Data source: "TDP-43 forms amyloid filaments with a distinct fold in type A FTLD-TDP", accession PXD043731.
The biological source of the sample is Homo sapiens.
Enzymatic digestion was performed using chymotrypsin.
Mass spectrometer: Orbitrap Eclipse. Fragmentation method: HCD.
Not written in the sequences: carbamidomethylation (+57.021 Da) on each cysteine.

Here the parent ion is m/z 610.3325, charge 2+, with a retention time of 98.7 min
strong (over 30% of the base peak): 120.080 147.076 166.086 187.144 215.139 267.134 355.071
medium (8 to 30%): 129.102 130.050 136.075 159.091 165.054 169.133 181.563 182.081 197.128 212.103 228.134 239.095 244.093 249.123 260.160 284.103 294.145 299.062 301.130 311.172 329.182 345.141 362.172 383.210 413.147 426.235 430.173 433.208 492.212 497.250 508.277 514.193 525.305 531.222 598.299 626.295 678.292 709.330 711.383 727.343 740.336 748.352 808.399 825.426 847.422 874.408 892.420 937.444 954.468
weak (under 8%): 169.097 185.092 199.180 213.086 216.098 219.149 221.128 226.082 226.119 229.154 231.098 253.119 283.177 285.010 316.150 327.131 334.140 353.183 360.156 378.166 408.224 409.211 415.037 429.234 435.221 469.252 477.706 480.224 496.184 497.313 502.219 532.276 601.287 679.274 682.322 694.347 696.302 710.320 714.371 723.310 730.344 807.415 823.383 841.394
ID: VFDAVTDVIIQ (very high)
Modified residues: none; Formula: C56H90N12O18; Cleavages seen: 7 of 10; Protein: Guanine nucleotide-binding protein G(z) subunit alpha (GNAZ, P19086); Residues: 336-346; Precursor neutral mass: 1218.650 Da; Order not fixed by the main ion series: V1-D3, T6-D7
Annotation: y1 at 147.076 | y2 at 260.160 | b3 at 362.172 | b4 at 433.208 | b5 at 532.276 | b7 at 748.352 | b8 at 847.422 | y1-17 at 130.050 | b7-18 at 730.344 | a2 at 219.149 | Imm-F at 120.080